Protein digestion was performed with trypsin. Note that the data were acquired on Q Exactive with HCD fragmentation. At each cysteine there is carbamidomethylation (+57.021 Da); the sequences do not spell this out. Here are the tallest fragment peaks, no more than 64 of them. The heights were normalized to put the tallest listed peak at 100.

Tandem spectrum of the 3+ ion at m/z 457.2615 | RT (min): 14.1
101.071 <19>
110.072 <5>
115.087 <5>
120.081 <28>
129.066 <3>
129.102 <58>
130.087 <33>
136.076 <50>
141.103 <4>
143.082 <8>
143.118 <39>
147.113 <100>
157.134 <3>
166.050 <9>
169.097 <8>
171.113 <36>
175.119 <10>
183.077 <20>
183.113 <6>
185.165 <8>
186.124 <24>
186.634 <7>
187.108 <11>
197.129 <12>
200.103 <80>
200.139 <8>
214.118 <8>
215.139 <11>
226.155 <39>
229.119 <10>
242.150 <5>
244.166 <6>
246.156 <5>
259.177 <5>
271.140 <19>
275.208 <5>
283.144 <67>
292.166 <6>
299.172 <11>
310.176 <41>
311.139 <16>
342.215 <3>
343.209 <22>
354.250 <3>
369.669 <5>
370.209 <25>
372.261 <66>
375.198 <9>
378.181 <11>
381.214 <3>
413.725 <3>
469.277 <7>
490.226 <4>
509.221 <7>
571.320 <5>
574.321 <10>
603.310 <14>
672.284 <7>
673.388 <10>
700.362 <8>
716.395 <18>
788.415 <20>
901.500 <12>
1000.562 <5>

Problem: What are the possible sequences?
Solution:
1. VAAQVIDVSDPKK [0.99]

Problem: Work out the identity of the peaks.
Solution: 101.071 imm. Q, 129.102 y1-H2O, 130.087 y1-NH3, 143.118 a2, 147.113 y1, 171.113 b2, 186.634 y3(2+), 242.150 b3, 271.140 internal AAQ, 275.208 y2, 299.172 internal AQV, 342.215 a4, 354.250 y3-H2O, 370.209 b4, 372.261 y3, 469.277 b5, 574.321 y5, 673.388 y6, 788.415 y7, 901.500 y8, 1000.562 y9

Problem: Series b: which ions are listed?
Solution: b2, b3, b4 and b5.